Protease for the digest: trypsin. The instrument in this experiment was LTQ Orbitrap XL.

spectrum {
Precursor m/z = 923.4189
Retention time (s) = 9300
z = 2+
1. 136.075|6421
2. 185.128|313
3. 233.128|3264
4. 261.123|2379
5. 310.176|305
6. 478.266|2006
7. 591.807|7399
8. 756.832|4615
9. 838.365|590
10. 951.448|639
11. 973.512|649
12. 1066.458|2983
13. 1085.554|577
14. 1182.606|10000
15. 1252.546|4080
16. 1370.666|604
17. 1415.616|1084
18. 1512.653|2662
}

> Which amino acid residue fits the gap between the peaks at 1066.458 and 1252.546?
Between the peaks lies a gap of 186.088, matching tryptophan (W), for which the residue mass is 186.079.

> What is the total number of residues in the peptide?
Peptide length = 15 residues.

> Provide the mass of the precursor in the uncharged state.
Neutral mass = 2 × (m/z − 1.00728) = 1844.823 Da.

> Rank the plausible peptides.
IGYPYWDETENPAYK (0.99)

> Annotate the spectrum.
310.18	y2
478.27	y4
951.45	y8
1066.46	y9
1252.55	y10
1415.62	y11
1512.65	y12
756.83	y12^2
838.37	y13^2
233.13	int(YP-CO)
261.12	int(YP)
136.08	immonium Y

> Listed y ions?
y2, y4, y8, y9, y10, y11, y12 and y13.

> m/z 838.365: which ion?
m/z 838.365 is identified as y13^2, representing the last 13 residues (YPYWDETENPAYK), charge 2+.